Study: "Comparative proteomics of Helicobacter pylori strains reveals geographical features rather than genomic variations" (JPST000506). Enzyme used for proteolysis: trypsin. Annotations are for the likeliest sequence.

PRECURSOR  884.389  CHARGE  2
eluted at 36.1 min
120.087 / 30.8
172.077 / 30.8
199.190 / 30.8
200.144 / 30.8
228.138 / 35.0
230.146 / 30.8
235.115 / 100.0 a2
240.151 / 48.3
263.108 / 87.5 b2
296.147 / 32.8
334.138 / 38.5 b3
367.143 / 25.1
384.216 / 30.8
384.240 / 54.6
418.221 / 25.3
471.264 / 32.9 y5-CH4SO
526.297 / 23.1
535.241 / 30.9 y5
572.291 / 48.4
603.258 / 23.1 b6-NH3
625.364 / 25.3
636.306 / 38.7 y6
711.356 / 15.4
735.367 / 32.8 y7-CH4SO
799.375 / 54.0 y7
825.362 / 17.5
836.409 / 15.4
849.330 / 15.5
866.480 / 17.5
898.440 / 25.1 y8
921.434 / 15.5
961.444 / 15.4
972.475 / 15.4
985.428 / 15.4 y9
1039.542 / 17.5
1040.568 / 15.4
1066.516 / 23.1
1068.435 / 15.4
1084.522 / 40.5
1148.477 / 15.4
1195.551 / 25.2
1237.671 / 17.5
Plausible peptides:
1. DFATGQYSVYTSGPM[Oxidation]K 90%
Modified residues: oxidation on M15
Chemical formula: C78H114N18O27S
Theoretical neutral mass: 1766.7822 Da
Share of listed intensity explained: 37%
Backbone bonds with an ion: 7 of 15
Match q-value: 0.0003
Stretches of unproven order: D1-F2, T4-Y7, S12-K16